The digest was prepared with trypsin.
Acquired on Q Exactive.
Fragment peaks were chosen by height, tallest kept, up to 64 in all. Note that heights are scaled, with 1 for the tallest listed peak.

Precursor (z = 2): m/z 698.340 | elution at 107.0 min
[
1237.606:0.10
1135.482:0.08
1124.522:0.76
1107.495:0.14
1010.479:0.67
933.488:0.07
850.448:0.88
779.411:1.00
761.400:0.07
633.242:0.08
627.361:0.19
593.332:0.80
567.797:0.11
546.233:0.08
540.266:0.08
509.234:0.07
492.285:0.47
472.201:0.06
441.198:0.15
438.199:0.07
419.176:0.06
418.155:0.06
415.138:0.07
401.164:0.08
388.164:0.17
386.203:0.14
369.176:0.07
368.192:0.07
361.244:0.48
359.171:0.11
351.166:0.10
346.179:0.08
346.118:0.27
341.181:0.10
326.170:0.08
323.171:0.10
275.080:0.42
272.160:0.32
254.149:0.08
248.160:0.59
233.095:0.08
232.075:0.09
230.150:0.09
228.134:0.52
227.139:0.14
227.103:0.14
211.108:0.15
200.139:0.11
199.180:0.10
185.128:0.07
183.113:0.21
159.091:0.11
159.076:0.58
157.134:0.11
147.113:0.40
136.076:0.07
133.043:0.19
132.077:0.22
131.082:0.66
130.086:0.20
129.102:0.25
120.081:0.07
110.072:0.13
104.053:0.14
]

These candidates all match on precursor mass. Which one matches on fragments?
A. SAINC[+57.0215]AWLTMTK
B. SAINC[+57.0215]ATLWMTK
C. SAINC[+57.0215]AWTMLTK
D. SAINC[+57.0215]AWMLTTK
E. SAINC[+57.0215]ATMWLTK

C, that is, SAINC[+57.0215]AWTMLTK.

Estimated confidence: 99%
Interpreted peaks: 147.11 is y1, 248.16 is y2, 361.24 is y3, 492.29 is y4, 593.33 is y5, 779.41 is y6, 850.45 is y7, 1010.48 is y8, 1124.52 is y9, 1237.61 is y10, 159.08 is b2, 272.16 is b3, 386.20 is b4, 546.23 is b5, 129.10 is y1-H2O, 130.09 is y1-NH3, 230.15 is y2-H2O, 761.40 is y6-H2O, 1107.50 is y9-NH3, 254.15 is b3-H2O, 368.19 is b4-H2O, 369.18 is b4-NH3, 131.08 is a2, 157.13 is internal AI-CO, 185.13 is internal AI, 200.14 is internal IN-CO, 228.13 is internal IN, 232.08 is internal C[+57.0215]A, 233.10 is internal TM, 275.08 is internal NC[+57.0215], 346.12 is internal NC[+57.0215]A, 346.18 is internal TML, 359.17 is internal AWT, 388.16 is internal INC[+57.0215], 401.16 is internal WTM-H2O, 418.16 is internal C[+57.0215]AW, 419.18 is internal WTM, 104.05 is imm(M), 133.04 is imm(C(cam)), 159.09 is imm(W)